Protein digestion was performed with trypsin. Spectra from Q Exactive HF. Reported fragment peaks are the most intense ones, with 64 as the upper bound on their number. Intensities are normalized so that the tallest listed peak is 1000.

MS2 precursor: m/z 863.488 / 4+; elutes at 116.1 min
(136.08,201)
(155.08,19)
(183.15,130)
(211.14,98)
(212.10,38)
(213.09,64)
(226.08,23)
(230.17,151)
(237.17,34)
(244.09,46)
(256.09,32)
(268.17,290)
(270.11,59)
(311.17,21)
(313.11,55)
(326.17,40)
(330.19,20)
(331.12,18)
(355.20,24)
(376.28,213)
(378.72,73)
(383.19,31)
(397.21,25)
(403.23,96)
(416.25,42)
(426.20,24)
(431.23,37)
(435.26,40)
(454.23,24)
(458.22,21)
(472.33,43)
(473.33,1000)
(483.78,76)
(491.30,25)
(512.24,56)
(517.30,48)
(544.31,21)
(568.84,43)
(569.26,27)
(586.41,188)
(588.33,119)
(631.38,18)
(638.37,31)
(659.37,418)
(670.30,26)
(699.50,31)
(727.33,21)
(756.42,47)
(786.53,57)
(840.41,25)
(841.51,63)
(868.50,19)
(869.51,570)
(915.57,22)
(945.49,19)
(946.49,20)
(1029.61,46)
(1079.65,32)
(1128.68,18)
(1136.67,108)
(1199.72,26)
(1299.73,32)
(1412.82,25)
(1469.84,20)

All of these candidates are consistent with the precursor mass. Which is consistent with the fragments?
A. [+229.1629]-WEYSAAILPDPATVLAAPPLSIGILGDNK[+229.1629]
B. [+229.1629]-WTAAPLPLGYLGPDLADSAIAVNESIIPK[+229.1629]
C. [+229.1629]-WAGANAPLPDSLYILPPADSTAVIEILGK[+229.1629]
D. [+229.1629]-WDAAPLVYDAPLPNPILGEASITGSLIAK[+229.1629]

Best fit: B
Matched b and y ion counts: 2 for A, 21 for B, 3 for C and 2 for D.

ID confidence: very high
Peak annotations: y(1) = 376.28; y(2) = 473.33; y(2)++ = 237.17; y(3) = 586.41; y(4) = 699.50; y(5) = 786.53; y(6) = 915.57; y(7) = 1029.61; y(8) = 1128.68; y(9) = 1199.72; b(1) = 416.25; b(2) = 517.30; b(3) = 588.33; b(4) = 659.37; b(5) = 756.42; b(6) = 869.51; b(8) = 1079.65; b(9) = 1136.67; b(10) = 1299.73; b(11) = 1412.82; b(12) = 1469.84; a(4) = 631.38; a(6) = 841.51; int GP = 155.08; int PL-CO = 183.15; int PL = 211.14; int PD = 213.09; int NE-H2O = 226.08; int NE = 244.09; int PLG = 268.17; int GPD = 270.11; int NES-H2O = 313.11; int PDL = 326.17; int NES = 331.12; int LGPD = 383.19; int PDLA = 397.21; int PLGY = 431.23; int PDLAD = 512.24; int PLGYL = 544.31; imm(Y) = 136.08; whole tag = 230.17